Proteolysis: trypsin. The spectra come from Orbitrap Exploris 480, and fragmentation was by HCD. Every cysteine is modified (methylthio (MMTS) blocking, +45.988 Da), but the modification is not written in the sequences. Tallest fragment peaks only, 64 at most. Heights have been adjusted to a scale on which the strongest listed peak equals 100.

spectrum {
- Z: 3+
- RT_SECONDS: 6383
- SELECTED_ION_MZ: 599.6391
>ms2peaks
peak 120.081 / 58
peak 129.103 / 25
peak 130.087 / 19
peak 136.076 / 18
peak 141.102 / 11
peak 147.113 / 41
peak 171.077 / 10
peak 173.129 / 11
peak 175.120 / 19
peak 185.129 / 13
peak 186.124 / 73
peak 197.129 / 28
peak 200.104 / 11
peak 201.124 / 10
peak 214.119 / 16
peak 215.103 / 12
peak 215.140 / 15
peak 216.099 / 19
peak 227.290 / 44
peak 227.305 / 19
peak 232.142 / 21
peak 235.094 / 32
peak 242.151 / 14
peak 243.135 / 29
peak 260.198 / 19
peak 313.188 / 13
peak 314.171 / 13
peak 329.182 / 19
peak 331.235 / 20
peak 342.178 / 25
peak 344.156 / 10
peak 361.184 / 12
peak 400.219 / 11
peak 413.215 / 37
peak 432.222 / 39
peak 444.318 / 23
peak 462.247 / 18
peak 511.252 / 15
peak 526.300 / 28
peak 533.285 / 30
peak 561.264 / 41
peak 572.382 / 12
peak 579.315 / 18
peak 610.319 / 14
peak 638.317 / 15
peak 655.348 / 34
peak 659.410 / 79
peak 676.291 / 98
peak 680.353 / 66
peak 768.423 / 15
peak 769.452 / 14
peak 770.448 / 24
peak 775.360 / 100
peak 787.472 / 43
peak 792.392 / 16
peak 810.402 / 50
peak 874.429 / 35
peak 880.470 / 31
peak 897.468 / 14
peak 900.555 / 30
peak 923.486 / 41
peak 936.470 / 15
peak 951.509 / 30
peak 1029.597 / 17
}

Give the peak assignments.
{"y7": 775.360, "y6": 676.291, "b9": 810.402, "b10": 923.486, "y5": 561.264, "y4": 432.222, "y8": 874.429, "a2": 129.103, "y2": 232.142, "y1": 175.120, "b9-H2O": 792.392, "int. GLA": 242.151, "b7": 610.319, "int. LAE": 314.171, "y3": 361.184, "y3-NH3": 344.156}

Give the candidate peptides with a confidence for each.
{"VGPEGGLAELVVDEAEGR": "almost certain"}